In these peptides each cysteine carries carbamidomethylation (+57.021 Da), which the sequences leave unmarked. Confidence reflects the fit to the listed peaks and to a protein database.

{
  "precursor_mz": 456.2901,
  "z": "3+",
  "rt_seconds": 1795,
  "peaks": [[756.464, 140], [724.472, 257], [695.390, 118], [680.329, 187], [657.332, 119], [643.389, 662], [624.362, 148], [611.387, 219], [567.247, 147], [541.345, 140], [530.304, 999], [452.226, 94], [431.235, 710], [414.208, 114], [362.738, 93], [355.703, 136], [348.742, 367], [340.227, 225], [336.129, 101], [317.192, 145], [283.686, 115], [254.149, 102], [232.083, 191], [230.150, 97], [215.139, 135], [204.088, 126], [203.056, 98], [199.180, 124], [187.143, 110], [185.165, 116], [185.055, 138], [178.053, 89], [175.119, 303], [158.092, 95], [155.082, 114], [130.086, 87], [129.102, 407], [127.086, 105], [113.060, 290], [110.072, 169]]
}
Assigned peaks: y1 at 175.12; y3 at 317.19; y4 at 431.24; y5 at 530.30; y6 at 643.39; y7 at 756.46; b2 at 230.15; b6 at 611.39; b7 at 724.47; b7++ at 362.74; y1-NH3 at 158.09; y4-NH3 at 414.21; int PG-CO at 127.09; int PG at 155.08; int PGV at 254.15
Possible identities:
- KTKPGVIIVNAAR	high
PTMs: none
Chemical formula: C61H111N19O16
Calculated mass: 1365.8456 Da
Mass error: +2.1 ppm
Explained intensity: 51%
Protein: D-3-phosphoglycerate dehydrogenase (RAM_08605, A0A9R0U723)
Residues: 223-235
Taxon: Amycolatopsis mediterranei
Order taken from the database: K1-T2, K3-V6

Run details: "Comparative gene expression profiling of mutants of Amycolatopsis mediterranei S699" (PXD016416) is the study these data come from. Organism(s): Amycolatopsis mediterranei S699. The peptides come from proteins digested with trypsin. The data come from Q Exactive.